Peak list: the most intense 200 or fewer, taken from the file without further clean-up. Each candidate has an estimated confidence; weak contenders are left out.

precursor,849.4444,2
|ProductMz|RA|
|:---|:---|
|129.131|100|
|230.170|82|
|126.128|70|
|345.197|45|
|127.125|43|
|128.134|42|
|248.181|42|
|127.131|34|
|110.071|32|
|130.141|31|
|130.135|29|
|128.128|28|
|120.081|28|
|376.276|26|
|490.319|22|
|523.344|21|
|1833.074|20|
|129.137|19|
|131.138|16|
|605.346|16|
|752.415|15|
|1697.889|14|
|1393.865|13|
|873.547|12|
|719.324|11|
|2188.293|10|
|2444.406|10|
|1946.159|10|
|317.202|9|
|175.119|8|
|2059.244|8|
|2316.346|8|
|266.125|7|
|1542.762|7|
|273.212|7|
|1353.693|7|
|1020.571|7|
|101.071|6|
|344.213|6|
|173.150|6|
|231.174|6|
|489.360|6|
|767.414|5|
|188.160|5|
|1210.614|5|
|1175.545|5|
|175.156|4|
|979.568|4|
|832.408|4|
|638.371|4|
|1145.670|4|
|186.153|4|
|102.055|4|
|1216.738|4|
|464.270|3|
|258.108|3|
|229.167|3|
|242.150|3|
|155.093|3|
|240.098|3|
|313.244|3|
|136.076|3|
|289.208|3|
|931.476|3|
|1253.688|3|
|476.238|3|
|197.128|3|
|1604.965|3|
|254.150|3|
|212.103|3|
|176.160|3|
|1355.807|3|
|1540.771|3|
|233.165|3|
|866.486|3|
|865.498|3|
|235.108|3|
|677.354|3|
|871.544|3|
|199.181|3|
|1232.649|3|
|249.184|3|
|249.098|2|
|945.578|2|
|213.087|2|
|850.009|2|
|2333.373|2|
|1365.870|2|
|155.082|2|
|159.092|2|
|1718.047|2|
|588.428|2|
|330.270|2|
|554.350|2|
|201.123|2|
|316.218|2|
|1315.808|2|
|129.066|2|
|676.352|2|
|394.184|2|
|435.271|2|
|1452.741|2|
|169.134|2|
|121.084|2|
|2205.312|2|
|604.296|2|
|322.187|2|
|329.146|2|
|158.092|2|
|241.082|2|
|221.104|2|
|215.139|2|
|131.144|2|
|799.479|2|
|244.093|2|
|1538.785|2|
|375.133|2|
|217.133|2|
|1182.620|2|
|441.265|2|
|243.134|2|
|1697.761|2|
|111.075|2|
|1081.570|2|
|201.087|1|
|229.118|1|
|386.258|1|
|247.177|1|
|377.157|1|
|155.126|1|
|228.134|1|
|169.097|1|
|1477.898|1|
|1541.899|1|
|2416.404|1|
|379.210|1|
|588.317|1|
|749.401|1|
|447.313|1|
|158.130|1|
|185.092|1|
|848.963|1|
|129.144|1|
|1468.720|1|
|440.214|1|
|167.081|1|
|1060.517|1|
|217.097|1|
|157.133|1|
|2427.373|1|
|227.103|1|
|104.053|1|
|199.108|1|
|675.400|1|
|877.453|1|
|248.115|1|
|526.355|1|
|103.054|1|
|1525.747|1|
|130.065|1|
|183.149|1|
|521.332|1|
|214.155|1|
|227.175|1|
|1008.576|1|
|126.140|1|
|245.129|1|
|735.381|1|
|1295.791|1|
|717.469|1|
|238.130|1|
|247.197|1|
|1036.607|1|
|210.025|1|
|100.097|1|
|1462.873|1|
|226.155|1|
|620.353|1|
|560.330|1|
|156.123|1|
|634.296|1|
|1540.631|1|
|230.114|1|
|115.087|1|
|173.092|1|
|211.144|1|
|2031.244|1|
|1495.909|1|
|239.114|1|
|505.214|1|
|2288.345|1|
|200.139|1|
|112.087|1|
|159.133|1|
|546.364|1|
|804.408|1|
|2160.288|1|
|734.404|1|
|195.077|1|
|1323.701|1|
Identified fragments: 376.276 y1 +K[TMT6plex] | 523.344 y2 +F | 638.371 y3 +D | 767.414 y4 +E | 866.486 y5 +V | 979.568 y6 +L | 344.213 b1 +[TMT6plex]-N | 604.296 b3 +ME | 719.324 b4 +D | 832.408 b5 +L | 931.476 b6 +V | 1060.517 b7 +E | 1175.545 b8 +D | 749.401 y4-H2O | 316.218 a1 | 804.408 a5 | 1697.889 precursor | 102.055 imm E | 104.053 imm M | 120.081 imm F | 230.170 cleaved tag | 126.128 reporter | 127.125 reporter | 127.131 reporter | 128.128 reporter | 128.134 reporter | 129.131 reporter | 129.137 reporter | 129.144 reporter | 130.135 reporter | 130.141 reporter | 131.138 reporter | 131.144 reporter | 121.084 imm F M+1 | 231.174 cleaved tag M+1
Best hit: [TMT6plex]-NMEDLVEDFK[TMT6plex]
Estimated probability: 99%
Other contenders: nothing close
Modifications: a TMT 6/10/11-plex tag on the N-terminus and a TMT 6/10/11-plex tag on K10; Elemental formula: C69[13C]8H122N14[15N]2O24S; Calculated monoisotopic mass: 1696.8748 Da; Intensity explained: 53%; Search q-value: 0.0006; Protein's organism: Homo sapiens; Neutral mass: 1696.874 Da

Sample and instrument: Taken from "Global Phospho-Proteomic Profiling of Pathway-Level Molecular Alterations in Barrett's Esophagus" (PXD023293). Biological source: Homo sapiens. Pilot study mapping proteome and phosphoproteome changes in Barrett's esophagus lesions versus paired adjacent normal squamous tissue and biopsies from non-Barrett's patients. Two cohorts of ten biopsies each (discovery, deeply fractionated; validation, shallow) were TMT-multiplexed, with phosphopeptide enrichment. Sample details: material: esophageal biopsy; multiplexed: Barrett's esophagus, paired adjacent normal and non-Barrett's control biopsies. Proteins were proteolysed with trypsin. Recorded on Q Exactive HF-X. Where isotope peaks gave a fragment's charge, it was converted to its singly charged m/z.